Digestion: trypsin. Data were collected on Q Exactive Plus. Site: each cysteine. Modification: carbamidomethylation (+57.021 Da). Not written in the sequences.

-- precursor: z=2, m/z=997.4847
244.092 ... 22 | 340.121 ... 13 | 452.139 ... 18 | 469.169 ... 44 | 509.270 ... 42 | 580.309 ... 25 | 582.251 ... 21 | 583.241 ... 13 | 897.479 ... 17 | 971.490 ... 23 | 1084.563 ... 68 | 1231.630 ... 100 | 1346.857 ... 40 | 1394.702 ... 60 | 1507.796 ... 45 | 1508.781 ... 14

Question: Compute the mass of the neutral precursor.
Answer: From (m/z − 1.00728) × 2 we get 1992.955 Da.

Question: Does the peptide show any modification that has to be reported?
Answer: No.

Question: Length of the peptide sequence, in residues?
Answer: Peptide length = 17 residues.

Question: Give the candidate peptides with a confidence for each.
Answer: {"ENGGELYFLDYLASFQK": "firm, 99%"}

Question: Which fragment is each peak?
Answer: b2 (244.092) | b4-H2O (340.121) | b5-H2O (469.169) | y4 (509.270) | y5 (580.309) | b6-H2O (582.251) | b6-NH3 (583.241) | y8 (971.490) | y9 (1084.563) | y10 (1231.630) | y11 (1394.702) | y12 (1507.796)

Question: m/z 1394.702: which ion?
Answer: The identity of the m/z 1394.702 peak is y11: the last 11 residues (YFLDYLASFQK), charge 1+.

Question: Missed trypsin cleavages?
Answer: Missed sites: 0.

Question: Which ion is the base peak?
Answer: At m/z 1231.630 the ion is y10, which denotes the last 10 residues (FLDYLASFQK), charge 1+.

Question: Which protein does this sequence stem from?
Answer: Cation-transporting ATPase (NEZAVI_LOCUS261, A0A9P0H1E2), residues 1097 to 1113.